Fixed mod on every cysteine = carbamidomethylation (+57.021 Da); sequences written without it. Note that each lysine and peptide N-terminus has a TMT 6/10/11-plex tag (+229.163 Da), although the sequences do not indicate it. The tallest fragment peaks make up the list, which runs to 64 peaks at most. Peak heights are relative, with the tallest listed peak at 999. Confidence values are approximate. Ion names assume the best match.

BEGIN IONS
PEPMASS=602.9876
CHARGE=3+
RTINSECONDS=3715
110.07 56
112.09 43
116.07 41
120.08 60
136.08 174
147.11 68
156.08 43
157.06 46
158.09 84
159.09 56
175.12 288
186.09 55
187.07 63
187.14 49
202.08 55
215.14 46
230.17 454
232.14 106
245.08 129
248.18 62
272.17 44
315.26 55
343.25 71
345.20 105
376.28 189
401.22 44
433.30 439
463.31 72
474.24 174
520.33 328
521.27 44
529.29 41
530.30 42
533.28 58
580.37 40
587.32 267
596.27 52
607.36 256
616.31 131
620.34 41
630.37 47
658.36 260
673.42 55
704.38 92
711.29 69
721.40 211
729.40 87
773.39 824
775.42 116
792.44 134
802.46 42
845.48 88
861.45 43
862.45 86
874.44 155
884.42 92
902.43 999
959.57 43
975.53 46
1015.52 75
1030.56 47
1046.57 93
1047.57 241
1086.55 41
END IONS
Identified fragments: 376.28 [y1], 433.30 [y2], 520.33 [y3], 607.36 [y4], 721.40 [y5], 792.44 [y6], 345.20 [b1], 474.24 [b2], 587.32 [b3], 658.36 [b4], 773.39 [b5], 902.43 [b6], 1015.52 [b7], 1086.55 [b8], 704.38 [y5-NH3], 775.42 [y6-NH3], 884.42 [b6-H2O], 630.37 [a4], 874.44 [a6], 158.09 [AN-CO internal], 186.09 [AN internal], 187.07 [AD internal], 202.08 [NS internal], 245.08 [DE internal], 230.17 [intact tag]
ID: DELADEIANSSGK (0.99)
Molecular formula: C70[13C]8H129N17[15N]2O29; Monoisotopic mass: 1805.9413 Da; Intensity explained: 67%; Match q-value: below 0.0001; Protein match: Myosin-9 (MYH9, P35579); Observed mass: 1805.941 Da

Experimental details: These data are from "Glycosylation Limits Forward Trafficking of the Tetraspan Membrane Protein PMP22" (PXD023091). The sample was prepared from Homo sapiens. Proteins were subjected to digestion with trypsin. Fragmentation used: HCD.